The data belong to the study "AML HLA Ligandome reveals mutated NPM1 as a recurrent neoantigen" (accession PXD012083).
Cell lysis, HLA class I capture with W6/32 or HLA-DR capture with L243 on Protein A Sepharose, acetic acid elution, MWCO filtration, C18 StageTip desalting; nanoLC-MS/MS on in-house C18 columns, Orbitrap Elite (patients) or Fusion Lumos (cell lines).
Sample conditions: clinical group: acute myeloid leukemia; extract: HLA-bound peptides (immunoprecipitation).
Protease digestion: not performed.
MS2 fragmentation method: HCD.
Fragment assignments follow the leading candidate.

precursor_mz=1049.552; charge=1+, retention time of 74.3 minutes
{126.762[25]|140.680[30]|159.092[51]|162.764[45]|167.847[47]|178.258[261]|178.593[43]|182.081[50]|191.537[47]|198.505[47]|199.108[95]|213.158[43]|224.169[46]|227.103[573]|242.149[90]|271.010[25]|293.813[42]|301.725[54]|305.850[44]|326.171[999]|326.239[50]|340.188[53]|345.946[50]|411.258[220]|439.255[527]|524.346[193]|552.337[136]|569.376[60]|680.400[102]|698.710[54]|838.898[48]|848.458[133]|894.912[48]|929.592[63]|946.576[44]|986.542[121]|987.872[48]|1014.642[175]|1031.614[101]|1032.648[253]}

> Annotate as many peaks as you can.
182.081 y1, 199.108 a2, 213.158 VL internal, 227.103 b2, 242.149 LQ internal, 326.171 b3, 411.258 a4, 439.255 b4, 524.346 a5, 552.337 b5, 680.400 b6

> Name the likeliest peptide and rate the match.
PEVLLQSTY (0.99)

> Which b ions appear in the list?
b2, b3, b4, b5 and b6.

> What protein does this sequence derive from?
Cyclin-dependent kinase 4 (CDK4, P11802), residues 183 to 191.

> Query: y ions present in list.
y1.